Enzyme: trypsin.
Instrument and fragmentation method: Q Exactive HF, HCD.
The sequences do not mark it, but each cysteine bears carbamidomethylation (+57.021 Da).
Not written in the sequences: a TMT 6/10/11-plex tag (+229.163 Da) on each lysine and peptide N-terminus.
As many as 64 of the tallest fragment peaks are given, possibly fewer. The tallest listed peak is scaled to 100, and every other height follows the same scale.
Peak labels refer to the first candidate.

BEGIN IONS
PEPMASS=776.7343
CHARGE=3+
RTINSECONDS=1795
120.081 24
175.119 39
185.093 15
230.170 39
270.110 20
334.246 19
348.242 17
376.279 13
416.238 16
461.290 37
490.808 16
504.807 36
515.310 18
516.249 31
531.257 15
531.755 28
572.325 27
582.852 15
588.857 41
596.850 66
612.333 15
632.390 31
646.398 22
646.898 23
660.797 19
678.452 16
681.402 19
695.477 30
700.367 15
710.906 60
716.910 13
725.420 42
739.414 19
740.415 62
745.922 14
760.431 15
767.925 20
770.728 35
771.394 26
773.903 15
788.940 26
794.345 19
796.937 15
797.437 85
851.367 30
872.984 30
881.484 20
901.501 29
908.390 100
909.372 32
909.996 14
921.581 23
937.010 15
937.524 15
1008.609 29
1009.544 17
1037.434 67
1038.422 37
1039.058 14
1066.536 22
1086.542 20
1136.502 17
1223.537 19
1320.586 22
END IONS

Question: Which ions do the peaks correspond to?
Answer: 175.119 = y1 +R | 794.345 = y8 | 851.367 = y9 +G | 908.390 = y10 +G | 1037.434 = y11 +E | 1136.502 = y12 +V | 1223.537 = y13 +S | 1320.586 = y14 +P | 660.797 = y14++ | 695.477 = b4 | 348.242 = b4++ | 921.581 = b6 +PE | 461.290 = b6++ | 1008.609 = b7 +S | 504.807 = b7++ | 596.850 = b9++ +PS | 710.906 = b11++ +VE | 739.414 = b12++ +G | 767.925 = b13++ +G | 678.452 = b4-NH3 | 770.728 = precursor-H2O+++ | 185.093 = internal SP | 230.170 = intact tag

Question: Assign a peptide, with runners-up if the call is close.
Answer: RVPIPESPSVEGGGGSGTMER, probability 99%

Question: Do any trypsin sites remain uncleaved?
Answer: 1 altogether: after R1.